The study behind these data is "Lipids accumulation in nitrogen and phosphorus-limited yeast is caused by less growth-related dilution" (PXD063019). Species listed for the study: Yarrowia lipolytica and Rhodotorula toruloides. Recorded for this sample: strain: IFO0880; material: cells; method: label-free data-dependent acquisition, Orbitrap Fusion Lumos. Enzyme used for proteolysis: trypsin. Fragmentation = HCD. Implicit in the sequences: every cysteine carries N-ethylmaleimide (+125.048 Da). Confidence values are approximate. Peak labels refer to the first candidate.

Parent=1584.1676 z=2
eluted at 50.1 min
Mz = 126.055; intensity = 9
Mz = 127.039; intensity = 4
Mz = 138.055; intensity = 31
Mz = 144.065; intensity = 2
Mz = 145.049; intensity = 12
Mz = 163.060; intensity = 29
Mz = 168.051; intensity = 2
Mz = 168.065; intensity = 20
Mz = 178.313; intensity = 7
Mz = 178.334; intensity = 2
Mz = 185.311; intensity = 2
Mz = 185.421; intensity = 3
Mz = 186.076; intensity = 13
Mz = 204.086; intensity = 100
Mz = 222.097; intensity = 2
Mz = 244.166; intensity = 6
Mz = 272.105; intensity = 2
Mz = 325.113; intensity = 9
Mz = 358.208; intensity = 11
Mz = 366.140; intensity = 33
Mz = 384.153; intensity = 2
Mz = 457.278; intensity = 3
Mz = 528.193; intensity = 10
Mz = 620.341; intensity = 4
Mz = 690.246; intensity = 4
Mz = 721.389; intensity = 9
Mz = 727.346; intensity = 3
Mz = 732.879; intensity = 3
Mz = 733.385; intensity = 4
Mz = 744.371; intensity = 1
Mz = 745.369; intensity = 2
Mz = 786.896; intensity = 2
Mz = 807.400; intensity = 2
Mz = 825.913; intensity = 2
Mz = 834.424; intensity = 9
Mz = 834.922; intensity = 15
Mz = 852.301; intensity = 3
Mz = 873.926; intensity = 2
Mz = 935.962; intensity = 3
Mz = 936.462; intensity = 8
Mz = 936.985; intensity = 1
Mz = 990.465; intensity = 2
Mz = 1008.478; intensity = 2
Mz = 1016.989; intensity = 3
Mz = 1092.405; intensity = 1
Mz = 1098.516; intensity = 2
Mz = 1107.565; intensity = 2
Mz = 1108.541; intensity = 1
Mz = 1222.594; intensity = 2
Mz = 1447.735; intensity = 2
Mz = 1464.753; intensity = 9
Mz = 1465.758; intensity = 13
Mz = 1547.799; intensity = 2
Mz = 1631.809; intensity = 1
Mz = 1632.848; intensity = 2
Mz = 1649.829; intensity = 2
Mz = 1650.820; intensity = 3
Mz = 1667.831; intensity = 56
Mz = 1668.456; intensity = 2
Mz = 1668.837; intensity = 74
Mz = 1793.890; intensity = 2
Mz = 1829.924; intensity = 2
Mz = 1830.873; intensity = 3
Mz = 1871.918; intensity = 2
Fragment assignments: y(2) = 244.166; y(3) = 358.208; y(4) = 457.278; y(5) = 620.341; y(6) = 721.389; b(7) = 744.371; b(9) = 1008.478; b(3)-H2O = 272.105; b(7)-NH3 = 727.346; b(9)-H2O = 990.465; ox HexNAc fragment = 138.055; ox HexNAc fragment = 144.065; ox HexNAc-2H2O = 168.065; ox HexNAc-H2O = 186.076; ox HexNAc = 204.086; ox HexHexNAc = 366.140; ox Hex2HexNAc = 528.193; Y0^2+ = 732.879; Y1^2+ = 834.424; Y2^2+ = 935.962; Y3^2+ = 1016.989; Y0 = 1464.753; Y1 = 1667.831; Y0^2+ M+1 = 733.385; Y1^2+ M+1 = 834.922; Y0 M+1 = 1465.758; Y1 M+1 = 1668.837
Best candidate: ASMLNN(HexNAc2Hex8)ITYVNPK
Posterior probability: 90%
Precursor error: -1.6 ppm | Matched intensity: 76% | Backbone bonds with an ion: 5 of 12 | Precursor neutral mass: 3166.321 Da